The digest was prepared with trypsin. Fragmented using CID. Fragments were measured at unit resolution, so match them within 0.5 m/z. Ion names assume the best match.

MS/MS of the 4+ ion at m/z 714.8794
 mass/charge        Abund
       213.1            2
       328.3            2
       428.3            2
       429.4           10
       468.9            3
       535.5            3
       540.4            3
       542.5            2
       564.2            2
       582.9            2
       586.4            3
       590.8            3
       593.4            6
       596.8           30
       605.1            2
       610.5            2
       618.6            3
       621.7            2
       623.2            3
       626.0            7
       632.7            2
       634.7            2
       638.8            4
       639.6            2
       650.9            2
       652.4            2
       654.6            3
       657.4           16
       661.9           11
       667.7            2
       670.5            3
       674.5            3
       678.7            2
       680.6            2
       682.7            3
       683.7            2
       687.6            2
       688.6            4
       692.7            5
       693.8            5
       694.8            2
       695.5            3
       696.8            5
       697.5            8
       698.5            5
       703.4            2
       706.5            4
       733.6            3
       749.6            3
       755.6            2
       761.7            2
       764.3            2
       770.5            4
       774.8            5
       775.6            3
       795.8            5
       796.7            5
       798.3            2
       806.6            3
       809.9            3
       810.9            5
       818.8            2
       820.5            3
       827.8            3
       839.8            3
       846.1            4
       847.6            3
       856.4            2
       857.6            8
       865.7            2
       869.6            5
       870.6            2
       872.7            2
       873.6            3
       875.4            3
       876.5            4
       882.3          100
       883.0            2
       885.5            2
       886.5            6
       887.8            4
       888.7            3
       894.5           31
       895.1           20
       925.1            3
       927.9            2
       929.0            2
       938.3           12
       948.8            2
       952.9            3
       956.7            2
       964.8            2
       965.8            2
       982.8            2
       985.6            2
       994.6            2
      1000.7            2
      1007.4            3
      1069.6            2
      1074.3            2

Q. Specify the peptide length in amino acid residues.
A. A total of 27 residues.

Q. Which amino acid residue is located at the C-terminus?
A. The residue is lysine (K).

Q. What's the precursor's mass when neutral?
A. 2855.488 Da, where the mass equals 4 times (m/z − 1.00728).

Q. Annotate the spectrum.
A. 593.4 is y5; 894.5 is y17 2+; 596.8 is y17 3+; 882.3 is y25 3+; 869.6 is b8; 429.4 is y4-NH3; 938.3 is y18 2+ or b18-H2O 2+; 870.6 is b8 M+1

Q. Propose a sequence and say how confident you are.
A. IVPYGPIEISPAAQGVHYGQSVFEGLK
Posterior probability: 99%

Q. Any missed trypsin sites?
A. There are none.